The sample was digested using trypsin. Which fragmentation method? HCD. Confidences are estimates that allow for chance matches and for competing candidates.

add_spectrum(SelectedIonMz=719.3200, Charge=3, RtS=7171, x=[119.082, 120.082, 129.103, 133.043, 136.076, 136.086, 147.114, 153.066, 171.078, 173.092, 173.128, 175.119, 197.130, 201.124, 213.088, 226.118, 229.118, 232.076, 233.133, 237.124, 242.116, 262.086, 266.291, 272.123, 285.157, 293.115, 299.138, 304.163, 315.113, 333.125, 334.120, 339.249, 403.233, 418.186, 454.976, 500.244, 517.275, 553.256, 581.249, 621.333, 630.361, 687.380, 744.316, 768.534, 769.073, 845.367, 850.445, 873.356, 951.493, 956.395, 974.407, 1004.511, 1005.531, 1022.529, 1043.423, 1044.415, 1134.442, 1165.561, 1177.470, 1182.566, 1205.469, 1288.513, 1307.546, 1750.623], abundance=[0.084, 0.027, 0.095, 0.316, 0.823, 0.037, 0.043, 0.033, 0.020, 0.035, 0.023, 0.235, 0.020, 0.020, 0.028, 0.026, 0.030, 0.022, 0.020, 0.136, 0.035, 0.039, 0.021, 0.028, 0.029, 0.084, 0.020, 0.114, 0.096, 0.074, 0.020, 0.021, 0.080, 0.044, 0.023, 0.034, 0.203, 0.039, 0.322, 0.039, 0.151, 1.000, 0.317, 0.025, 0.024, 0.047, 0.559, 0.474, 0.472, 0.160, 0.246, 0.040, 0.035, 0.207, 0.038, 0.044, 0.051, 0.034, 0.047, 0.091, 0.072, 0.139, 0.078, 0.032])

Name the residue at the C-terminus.
It is arginine (R).

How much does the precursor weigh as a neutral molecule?
Take the m/z, subtract 1.00728, multiply what remains by 3, and you get 2154.938 Da.

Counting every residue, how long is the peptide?
17 residues in total.

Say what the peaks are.
y(1) 175.12 | y(2) 304.16 | y(3) 403.23 | y(4) 517.28 | y(5) 630.36 | y(6) 687.38 | y(7) 850.45 | y(8) 951.49 | y(9) 1022.53 | y(10) 1182.57 | b(3) 418.19 | b(4) 581.25 | b(5) 744.32 | b(6) 873.36 | b(7) 974.41 | b(8) 1134.44 | b(9) 1205.47 | y(4)-NH3 500.24 | y(9)-H2O 1004.51 | b(7)-H2O 956.40 | b(10)-H2O 1288.51 | a(4) 553.26 | a(6) 845.37 | internal-AT 173.09 | internal-VE-CO 201.12 | internal-VE 229.12 | internal-C[Carbamidomethyl]A 232.08 | internal-C[Carbamidomethyl]T 262.09 | internal-GLN 285.16 | internal-YE 293.12 | internal-TC[Carbamidomethyl]A-H2O 315.11 | internal-TC[Carbamidomethyl]A 333.13 | immonium C(cam) 133.04 | immonium Y 136.08

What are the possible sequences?
RC[Carbamidomethyl]TYYETC[Carbamidomethyl]ATYGLNVER (prob. 90%)

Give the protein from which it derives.
Arf-GAP with GTPase, ANK repeat and PH domain-containing protein 1 (AGAP1, Q9UPQ3), residues 204 to 220; number of other genes with the same peptide: 1.